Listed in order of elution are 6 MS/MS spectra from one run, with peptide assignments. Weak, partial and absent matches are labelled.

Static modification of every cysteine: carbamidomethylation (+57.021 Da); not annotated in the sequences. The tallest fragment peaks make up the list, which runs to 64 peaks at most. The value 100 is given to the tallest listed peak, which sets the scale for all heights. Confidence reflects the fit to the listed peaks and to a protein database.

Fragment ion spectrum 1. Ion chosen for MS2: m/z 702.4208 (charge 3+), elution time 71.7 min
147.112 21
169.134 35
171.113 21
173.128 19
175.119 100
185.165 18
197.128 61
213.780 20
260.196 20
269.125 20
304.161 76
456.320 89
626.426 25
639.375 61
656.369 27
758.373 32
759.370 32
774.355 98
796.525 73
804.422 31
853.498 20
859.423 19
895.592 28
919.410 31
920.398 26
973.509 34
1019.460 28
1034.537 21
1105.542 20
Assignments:
m/z 147.112: y(1) +K
m/z 260.196: y(2) +I
m/z 456.320: y(4) +PV
m/z 626.426: y(6) +GL
m/z 796.525: y(8) +GL
m/z 895.592: y(9) +V
m/z 656.369: b(6)
Peptide: RTLTPSPVAQSAVGLGLPVIK with an M+1 precursor
Posterior probability: 85%
Modifications: none
Calculated mass: 2103.2416 Da
Explained intensity: 26%

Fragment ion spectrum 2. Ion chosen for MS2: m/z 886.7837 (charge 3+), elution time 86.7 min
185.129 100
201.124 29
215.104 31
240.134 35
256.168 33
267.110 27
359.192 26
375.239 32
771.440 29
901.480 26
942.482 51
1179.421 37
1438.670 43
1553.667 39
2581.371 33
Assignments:
m/z 375.239: y(3) +TVR
m/z 771.440: y(7)
m/z 1438.670: y(13)
m/z 1553.667: y(14) +D
m/z 359.192: b(4)
m/z 240.134: b(3)-H2O
Peptide: GSITGIYTVLVDGDDHNEPIADTVR with an M+1 precursor
Posterior probability: 60%

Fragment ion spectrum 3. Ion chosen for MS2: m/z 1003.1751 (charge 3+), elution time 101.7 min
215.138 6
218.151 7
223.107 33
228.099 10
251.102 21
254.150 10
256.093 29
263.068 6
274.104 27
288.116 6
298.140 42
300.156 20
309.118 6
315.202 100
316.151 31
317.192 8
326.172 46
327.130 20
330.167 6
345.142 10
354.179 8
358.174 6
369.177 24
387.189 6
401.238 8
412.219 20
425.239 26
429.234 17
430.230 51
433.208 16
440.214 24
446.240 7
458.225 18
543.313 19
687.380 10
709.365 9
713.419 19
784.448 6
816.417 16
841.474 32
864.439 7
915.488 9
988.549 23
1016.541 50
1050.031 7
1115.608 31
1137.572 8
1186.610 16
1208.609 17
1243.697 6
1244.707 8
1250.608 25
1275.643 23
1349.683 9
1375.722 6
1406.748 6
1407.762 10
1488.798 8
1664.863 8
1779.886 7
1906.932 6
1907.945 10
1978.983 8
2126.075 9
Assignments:
m/z 317.192: y(3) +AAR
m/z 446.240: y(4) +E
m/z 687.380: y(6) +QL
m/z 816.417: y(7) +E
m/z 915.488: y(8) +V
m/z 1016.541: y(9) +T
m/z 1115.608: y(10) +V
m/z 1243.697: y(11) +K
m/z 1406.748: y(12) +Y
m/z 1664.863: y(14) +Q[+0.9840]E
m/z 1779.886: y(15) +D
m/z 1907.945: y(17) +GA
m/z 1978.983: y(18) +A
m/z 2126.075: y(19) +F
m/z 1275.643: y(23)++
m/z 300.156: b(3) +LAD
m/z 458.225: b(5) +GT
m/z 440.214: b(5)-H2O
m/z 864.439: b(9)-H2O
m/z 430.230: a(5)
m/z 256.093: internal DGT-H2O
m/z 274.104: internal DGT
m/z 326.172: internal PVE
m/z 330.167: internal TVE
m/z 345.142: internal ADGT
m/z 425.239: internal PVEV
m/z 429.234: internal VTVE
m/z 1244.707: y(11) iso1
m/z 1407.762: y(12) iso1
Peptide: LADGTPVEVFAGADQ[+0.9840]EYKVTVEQLEAAR
Posterior probability: 95%
Modifications: deamidation on Q15
Calculated mass: 3006.4822 Da
Precursor error: +7.1 ppm
Explained intensity: 46%

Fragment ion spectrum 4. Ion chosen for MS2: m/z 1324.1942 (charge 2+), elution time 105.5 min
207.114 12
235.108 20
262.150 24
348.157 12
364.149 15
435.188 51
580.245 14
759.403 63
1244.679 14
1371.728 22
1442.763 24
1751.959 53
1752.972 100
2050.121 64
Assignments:
m/z 262.150: y(2) +SR
m/z 759.403: y(7)
m/z 1371.728: y(14)
m/z 1442.763: y(15) +A
m/z 1751.959: y(18) +PLV
m/z 235.108: b(2) +SF
m/z 364.149: b(3) +E
m/z 435.188: b(4) +A
m/z 580.245: b(5)-H2O
m/z 207.114: a(2)
m/z 348.157: internal FEA
m/z 1752.972: y(18) iso1
Peptide: SFEAYPSLPLVAGATGVQVPLTADSR with an M+1 precursor
Posterior probability: 90%
Modifications: none
Calculated mass: 2645.3701 Da
Explained intensity: 84%

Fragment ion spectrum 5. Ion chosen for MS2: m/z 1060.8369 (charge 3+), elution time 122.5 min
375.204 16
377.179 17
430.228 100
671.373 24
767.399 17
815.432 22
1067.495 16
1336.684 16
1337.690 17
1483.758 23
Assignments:
m/z 430.228: y(4)
m/z 671.373: y(7) +GLA
m/z 815.432: y(9) +GS
Peptide: AALSNEEMFAQMQGDVGAVICAAGSGLAPADK with an M+1 precursor
Posterior probability: 55%

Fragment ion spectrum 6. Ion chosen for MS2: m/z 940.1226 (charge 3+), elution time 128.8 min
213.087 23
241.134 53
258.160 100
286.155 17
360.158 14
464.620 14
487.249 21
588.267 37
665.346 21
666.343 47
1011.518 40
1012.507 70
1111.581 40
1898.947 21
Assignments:
m/z 666.343: y(5)
m/z 1012.507: y(8) +AFQ
m/z 1111.581: y(9) +V
m/z 1898.947: y(16)
m/z 286.155: b(2) +WV
m/z 258.160: a(2)
m/z 213.087: internal PD
m/z 360.158: internal PDF
Peptide: WVSEDFGVPDFLDSLVAFQPQ[+0.9840]QHR
Posterior probability: 25%
Alternatives: WVSEDFGVPDFLDSLVAFQPQQ[+0.9840]HR (25%); WVSEDFGVPDFLDSLVAFQ[+0.9840]PQQHR (10%)
The fragments leave the site open.

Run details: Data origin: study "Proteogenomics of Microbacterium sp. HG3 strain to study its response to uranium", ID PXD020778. Taxon: Microbacterium sp. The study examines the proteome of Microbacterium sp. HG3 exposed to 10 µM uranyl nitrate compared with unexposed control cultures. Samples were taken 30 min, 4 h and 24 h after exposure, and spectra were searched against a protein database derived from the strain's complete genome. Conditions of this sample: strain: HG3. The protein sample was treated with trypsin for digestion. MS/MS acquired on Q Exactive HF.